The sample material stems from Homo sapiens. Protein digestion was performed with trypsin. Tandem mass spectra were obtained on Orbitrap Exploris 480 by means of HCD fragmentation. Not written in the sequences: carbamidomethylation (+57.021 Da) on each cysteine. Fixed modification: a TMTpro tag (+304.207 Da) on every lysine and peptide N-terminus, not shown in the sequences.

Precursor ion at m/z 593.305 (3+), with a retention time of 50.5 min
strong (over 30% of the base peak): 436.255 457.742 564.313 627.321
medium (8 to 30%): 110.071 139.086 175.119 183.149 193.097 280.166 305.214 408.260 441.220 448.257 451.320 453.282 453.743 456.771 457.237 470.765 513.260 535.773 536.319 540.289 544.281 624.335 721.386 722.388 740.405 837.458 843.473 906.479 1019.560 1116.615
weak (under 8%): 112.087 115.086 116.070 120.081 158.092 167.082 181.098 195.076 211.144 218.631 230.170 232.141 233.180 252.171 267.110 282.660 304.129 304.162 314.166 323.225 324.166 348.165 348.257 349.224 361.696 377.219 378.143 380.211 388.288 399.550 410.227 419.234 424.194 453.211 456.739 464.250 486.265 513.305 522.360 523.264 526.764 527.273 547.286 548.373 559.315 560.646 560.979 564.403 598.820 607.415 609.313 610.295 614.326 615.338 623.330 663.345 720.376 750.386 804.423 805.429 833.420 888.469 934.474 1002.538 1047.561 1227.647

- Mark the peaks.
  {"y(1) +R": 175.119, "y(2) +E": 304.162, "y(3) +H": 441.220, "y(4) +V": 540.289, "y(5) +S": 627.321, "y(5)^2+": 314.166, "y(6) +I": 740.405, "y(7) +P": 837.458, "y(7)^2+": 419.234, "b(1) +M": 436.255, "b(2) +Q": 564.313, "y(1)-NH3": 158.092, "y(3)-NH3": 424.194, "y(4)-NH3": 523.264, "y(5)-H2O": 609.313, "y(5)-NH3": 610.295, "y(6)-H2O": 722.388, "y(7)-H2O^2+": 410.227, "y(8)-H3PO4": 906.479, "y(8)-H3PO4^2+": 453.743, "y(9)-H3PO4": 1019.560, "y(10)-H3PO4": 1116.615, "b(2)-NH3": 547.286, "b(5)-H3PO4": 843.473, "a(1)": 408.260, "a(2)": 536.319, "prec-H3PO4^3+": 560.646, "int. PL-CO": 183.149, "int. PL": 211.144, "int. HE": 267.110, "int. SVH": 324.166, "int. PLS(ph)": 378.143, "int. SVHE": 453.211, "int. PISVHE": 663.345, "imm. H": 110.071, "imm. R-NH3": 112.087, "intact tag": 305.214, "prec-H3PO4^3+ iso1": 560.979}

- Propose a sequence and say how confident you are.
  MQPLS(ph)PISVHER (high, 99%)

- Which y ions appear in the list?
  y1, y2, y3, y4, y5, y6 and y7.

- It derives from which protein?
  Retinoblastoma-like protein 1 (RBL1, P28749), residues 636 to 647.

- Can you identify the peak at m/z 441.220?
  m/z 441.220 is y(3): the last 3 residues (HER), charge 1+.